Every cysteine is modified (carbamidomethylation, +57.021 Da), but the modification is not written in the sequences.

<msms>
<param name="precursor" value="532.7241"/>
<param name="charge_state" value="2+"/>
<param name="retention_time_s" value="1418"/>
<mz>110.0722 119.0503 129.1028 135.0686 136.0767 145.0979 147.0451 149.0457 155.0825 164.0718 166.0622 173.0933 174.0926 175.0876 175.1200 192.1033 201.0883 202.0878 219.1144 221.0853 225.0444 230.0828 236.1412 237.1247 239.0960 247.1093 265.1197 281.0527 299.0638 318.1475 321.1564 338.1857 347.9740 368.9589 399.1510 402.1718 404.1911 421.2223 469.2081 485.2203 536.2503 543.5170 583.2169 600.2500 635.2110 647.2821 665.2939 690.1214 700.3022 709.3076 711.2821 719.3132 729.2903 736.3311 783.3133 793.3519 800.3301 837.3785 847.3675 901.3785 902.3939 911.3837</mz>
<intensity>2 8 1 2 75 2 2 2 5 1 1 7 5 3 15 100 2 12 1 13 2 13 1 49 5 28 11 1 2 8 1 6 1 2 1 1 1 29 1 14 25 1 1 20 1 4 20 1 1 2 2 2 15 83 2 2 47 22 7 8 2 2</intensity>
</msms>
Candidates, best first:
#1 YTAEDM(ox)YR (99%)
Formula: C45H65N11O17S
Calculated mass: 1063.4281 Da
Precursor mass error: +5.2 ppm
Intensity explained: 70%
Cleavages seen: 7 of 7
Protein: Voltage-dependent calcium channel gamma-5 subunit (CACNG5, Q9UF02)
Residues: 204-211
Organism: Homo sapiens
Observed mass: 1063.434 Da
Fragment matches:
136.0767: imm Y
145.0979: internal TA-CO
155.0825: internal TA-H2O
173.0933: internal TA
175.1200: y1
201.0883: internal AE
237.1247: a2
247.1093: b2-H2O
265.1197: b2
318.1475: b3-H2O
321.1564: y2-NH3
338.1857: y2
421.2223: y3-CH4SO
485.2203: y3
536.2503: y4-CH4SO
583.2169: y4-NH3
600.2500: y4
665.2939: y5-CH4SO
711.2821: y5-H2O
729.2903: y5
736.3311: y6-CH4SO
800.3301: y6
837.3785: y7-CH4SO
901.3785: y7

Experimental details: Origin (species): Homo sapiens. Digestion was done with trypsin. Fragmentation by HCD.